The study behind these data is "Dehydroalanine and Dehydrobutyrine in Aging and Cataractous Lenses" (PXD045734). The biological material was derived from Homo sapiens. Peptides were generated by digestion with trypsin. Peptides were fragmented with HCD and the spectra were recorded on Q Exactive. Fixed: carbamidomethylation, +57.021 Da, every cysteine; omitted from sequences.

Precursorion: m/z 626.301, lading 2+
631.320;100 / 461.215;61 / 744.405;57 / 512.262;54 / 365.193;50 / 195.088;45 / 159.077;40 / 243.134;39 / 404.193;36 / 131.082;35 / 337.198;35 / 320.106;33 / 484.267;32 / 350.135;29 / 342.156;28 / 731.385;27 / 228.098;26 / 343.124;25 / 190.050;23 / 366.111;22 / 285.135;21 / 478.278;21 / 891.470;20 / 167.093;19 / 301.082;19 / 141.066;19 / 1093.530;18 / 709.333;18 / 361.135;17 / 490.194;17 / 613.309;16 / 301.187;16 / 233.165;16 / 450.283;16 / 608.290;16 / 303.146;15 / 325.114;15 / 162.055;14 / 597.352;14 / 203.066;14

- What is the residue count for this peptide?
  12 residues in total.

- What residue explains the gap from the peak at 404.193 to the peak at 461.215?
  A residue mass of 57.021, that of glycine (G), matches the observed gap of 57.022.

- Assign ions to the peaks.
  404.193: y3
461.215: y4
631.320: y6
744.405: y7
891.470: y8
1093.530: y10
159.077: b2
361.135: b4
613.309: y6-H2O
141.066: b2-H2O
228.098: b3-H2O
343.124: b4-H2O
490.194: b5-H2O
131.082: a2
167.093: int GH-CO
195.088: int GH
203.066: int SD
285.135: int HF
342.156: int GHF
350.135: int SDF
365.193: int GLGH

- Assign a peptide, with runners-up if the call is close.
  GTSDFLGLGHFT (confidence 0.99)

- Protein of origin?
  Lactase-like protein (LCTL, Q6UWM7), residues 334 to 345.

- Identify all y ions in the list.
  y3, y4, y6, y7, y8 and y10.

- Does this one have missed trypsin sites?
  Zero missed sites.